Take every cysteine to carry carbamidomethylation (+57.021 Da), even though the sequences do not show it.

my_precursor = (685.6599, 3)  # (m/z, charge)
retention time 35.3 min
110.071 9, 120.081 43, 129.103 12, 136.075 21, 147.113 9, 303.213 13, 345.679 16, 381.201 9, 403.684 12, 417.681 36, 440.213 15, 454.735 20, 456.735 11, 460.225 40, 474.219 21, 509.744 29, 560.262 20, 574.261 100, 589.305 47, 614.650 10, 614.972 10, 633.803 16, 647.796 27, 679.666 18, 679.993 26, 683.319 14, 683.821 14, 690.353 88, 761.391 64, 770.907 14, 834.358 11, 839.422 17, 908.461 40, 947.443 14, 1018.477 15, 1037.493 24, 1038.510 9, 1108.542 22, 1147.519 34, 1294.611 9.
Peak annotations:
* 110.071 = immonium H
* 120.081 = immonium F
* 129.103 = y1-H2O
* 136.075 = immonium Y
* 147.113 = y1
* 303.213 = y2
* 345.679 = y6++
* 381.201 = y7++
* 417.681 = b6++
* 454.735 = y8++
* 474.219 = b7++
* 509.744 = b8++
* 574.261 = b9++
* 589.305 = y5
* 647.796 = b10++
* 679.666 = precursor-H2O+++
* 679.993 = precursor-NH3+++
* 683.319 = b11++
* 683.821 = b11++ 13C
* 690.353 = y6
* 761.391 = y7
* 770.907 = y13++
* 834.358 = b6
* 839.422 = y14++
* 908.461 = y8
* 947.443 = b7
* 1018.477 = b8
* 1037.493 = y9
* 1108.542 = y10
* 1147.519 = b9
Candidate peptides:
1. [+42.0106]-GDYHRYLAEFATGNDRK | 0.99
Calculated monoisotopic mass: 2053.9606 Da | Mass error: -1.3 ppm | Explained intensity: 85% | Bond coverage: 11 of 16 | Observed mass: 2053.958 Da

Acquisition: The material is from Homo sapiens. Protease for the digest: trypsin. The fragmentation method was HCD.